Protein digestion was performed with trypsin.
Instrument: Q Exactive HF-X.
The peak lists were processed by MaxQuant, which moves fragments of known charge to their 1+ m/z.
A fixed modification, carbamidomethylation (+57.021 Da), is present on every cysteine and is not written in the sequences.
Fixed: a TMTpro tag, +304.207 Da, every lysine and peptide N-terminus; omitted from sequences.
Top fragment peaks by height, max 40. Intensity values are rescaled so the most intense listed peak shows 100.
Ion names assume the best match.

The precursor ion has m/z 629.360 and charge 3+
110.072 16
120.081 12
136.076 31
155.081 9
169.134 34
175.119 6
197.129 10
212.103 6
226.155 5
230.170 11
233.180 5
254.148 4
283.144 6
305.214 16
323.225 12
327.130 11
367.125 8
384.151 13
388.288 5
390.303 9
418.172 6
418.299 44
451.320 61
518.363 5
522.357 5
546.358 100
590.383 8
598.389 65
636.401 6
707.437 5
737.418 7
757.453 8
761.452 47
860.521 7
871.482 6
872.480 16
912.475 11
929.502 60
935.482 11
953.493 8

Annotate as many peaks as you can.
mz,ion
120.081,F immonium
136.076,Y immonium
155.081,internal-GP
169.134,internal-PV-CO
197.129,internal-PV
212.103,internal-PN
254.148,internal-GPV
305.214,intact tag
327.130,internal-PND
384.151,internal-PNDG
390.303,a1
418.299,b1
451.320,y1
518.363,a2
546.358,b2
598.389,y2
757.453,b4
761.452,y3
860.521,y4
872.480,b5
912.475,b6-NH3
929.502,b6

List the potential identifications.
IQPNDGPVYFK (prob. 99%)